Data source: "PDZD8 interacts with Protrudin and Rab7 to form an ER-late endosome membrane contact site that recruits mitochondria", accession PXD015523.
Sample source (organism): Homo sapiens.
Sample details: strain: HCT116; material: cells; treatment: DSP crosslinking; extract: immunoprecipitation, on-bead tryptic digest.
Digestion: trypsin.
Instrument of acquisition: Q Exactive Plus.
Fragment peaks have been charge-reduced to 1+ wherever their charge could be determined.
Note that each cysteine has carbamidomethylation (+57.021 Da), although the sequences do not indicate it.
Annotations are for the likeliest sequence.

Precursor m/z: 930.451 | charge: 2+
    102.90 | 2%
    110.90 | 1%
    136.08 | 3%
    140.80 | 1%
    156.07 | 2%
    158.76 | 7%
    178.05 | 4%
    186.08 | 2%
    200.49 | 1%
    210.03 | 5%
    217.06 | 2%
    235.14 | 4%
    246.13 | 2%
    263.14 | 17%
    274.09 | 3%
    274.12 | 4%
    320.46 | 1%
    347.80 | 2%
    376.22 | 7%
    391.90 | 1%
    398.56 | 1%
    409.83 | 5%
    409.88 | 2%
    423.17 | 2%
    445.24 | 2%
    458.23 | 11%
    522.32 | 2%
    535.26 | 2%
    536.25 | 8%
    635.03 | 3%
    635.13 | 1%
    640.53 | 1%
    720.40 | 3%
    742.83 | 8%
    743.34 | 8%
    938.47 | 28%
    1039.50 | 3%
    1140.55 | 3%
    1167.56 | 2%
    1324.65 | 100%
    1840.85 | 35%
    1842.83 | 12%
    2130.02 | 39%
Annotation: 458.23 (y4); 938.47 (y9); 1039.50 (y10 +T); 1140.55 (y11 +T); 1324.65 (y13 +PS); 742.83 (y14++ +C); 263.14 (b2 +YV); 376.22 (b3 +L); 536.25 (b4 +C); 235.14 (a2); 246.13 (internal LC-CO); 274.12 (internal LC); 136.08 (immonium Y)
Proposed peptides:
1. YVLCPSTTPSPAQPADR (fairly high, 90%)
Modifications: only the fixed ones | Monoisotopic mass: 1858.8883 Da | Share of listed intensity explained: 56% | Taxon: Homo sapiens